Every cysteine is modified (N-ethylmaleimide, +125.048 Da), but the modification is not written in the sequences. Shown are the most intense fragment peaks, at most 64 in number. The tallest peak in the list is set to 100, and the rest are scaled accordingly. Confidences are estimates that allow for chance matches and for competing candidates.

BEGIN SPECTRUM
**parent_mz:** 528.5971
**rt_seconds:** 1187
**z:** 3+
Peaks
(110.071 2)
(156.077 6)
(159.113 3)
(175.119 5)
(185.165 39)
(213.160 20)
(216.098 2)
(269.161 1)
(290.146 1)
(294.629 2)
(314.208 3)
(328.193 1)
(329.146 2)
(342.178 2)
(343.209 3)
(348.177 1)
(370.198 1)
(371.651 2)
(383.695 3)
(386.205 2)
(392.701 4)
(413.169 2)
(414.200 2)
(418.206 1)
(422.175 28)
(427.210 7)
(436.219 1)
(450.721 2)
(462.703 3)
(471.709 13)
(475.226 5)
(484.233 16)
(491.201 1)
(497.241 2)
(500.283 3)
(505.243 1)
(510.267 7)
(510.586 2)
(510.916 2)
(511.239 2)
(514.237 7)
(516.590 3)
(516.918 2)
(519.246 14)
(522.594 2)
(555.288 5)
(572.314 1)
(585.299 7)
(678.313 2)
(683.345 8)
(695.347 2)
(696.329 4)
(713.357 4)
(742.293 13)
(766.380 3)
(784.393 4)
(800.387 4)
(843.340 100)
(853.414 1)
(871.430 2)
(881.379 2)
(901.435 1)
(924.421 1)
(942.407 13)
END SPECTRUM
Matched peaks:
156.077 → y1 +H
269.161 → y2 +L
585.299 → y5 +TNT
713.357 → y6 +Q
800.387 → y7 +S
901.435 → y8 +T
343.209 → b3 +SVR
555.288 → b5 +PD
683.345 → b6 +Q
342.178 → b6 2+
784.393 → b7 +T
392.701 → b7 2+
871.430 → b8 +S
436.219 → b8 2+
695.347 → y6-H2O
696.329 → y6-NH3
348.177 → y6-H2O 2+
766.380 → b7-H2O
383.695 → b7-H2O 2+
853.414 → b8-H2O
427.210 → b8-H2O 2+
159.113 → a2
522.594 → precursor-H2O 3+
110.071 → imm H
Suggested sequence: SVRPDQTSQTNTLH
Estimated confidence: firm, 99%
Chemical formula: C64H106N22O25
Calculated mass: 1582.7699 Da
Mass error: -0.3 ppm
Explained intensity: 19%
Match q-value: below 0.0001
Stretches of unproven order: S1-R3, P4-D5, T10-T12

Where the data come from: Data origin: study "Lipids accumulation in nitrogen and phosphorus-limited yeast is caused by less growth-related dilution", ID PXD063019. Species listed for the study: Yarrowia lipolytica and Rhodotorula toruloides. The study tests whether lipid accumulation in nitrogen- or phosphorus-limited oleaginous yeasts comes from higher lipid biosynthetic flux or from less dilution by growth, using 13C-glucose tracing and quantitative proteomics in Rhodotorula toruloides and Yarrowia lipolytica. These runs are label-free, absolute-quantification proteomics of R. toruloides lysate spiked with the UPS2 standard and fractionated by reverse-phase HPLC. Sample conditions: strain: IFO0880; material: cells; method: label-free data-dependent acquisition, Orbitrap Fusion Lumos. Proteins were subjected to digestion with trypsin. Fragmentation | HCD.